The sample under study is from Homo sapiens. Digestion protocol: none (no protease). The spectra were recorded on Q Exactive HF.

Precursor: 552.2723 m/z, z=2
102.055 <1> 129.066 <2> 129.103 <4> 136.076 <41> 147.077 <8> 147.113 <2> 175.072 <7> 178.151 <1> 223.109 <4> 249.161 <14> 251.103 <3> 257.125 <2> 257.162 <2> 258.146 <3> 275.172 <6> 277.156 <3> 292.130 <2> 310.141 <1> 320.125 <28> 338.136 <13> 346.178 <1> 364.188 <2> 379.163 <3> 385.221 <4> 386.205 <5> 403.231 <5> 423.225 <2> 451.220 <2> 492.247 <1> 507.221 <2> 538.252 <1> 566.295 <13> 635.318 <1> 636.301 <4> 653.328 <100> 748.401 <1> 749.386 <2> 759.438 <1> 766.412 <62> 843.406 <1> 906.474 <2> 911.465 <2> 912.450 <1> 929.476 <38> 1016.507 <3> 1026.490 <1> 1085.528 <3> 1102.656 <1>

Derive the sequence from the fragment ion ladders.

The precursor's neutral mass is 1102.530 Da, given m/z 552.2723 and charge 2+.

y series, read from the C-terminus, beginning at water plus a proton (19.018):
y1 147.113: +128.095 = K
y2 275.172: +128.059 = Q
y3 403.231: +128.059 = Q
y4 566.295: +163.064 = Y
y5 653.328: +87.033 = S
y6 766.412: +113.084 = L/I
y7 929.476: +163.064 = Y
y8 1016.507: +87.031 = S
How far from the last y ion to MH+? 87.03 = S

Series: b; read from: N-terminus; start: a proton (1.007):
b2 175.072: +174.065 = a gap that could be A + C, or S + S
b3 338.136: +163.064 = Y
b4 451.220: +113.084 = L/I
b5 538.252: +87.032 = S

The matching sequence is SSYISYQQK, which has a calculated mass of 1102.529 Da. The masses do not tell L from I, so that choice is not read from the ladders.

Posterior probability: 0.99
Explained peaks: 129.103 = y1-H2O, 136.076 = Imm-Y, 147.077 = a2, 147.113 = y1, 175.072 = b2, 223.109 = internal SY-CO, 249.161 = internal YI-CO, 251.103 = internal SY, 257.125 = internal QQ, 257.162 = y2-H2O, 258.146 = y2-NH3, 275.172 = y2, 277.156 = internal YI, 292.130 = internal YQ, 310.141 = a3, 320.125 = b3-H2O, 338.136 = b3, 346.178 = internal SYI-H2O, 364.188 = internal SYI, 379.163 = internal SYQ, 385.221 = y3-H2O, 386.205 = y3-NH3, 403.231 = y3, 423.225 = a4, 451.220 = b4, 492.247 = internal ISYQ, 507.221 = internal SYQQ, 538.252 = b5, 566.295 = y4, 635.318 = y5-H2O, 636.301 = y5-NH3, 653.328 = y5, 748.401 = y6-H2O, 749.386 = y6-NH3, 766.412 = y6, 911.465 = y7-H2O, 912.450 = y7-NH3, 929.476 = y7, 1016.507 = y8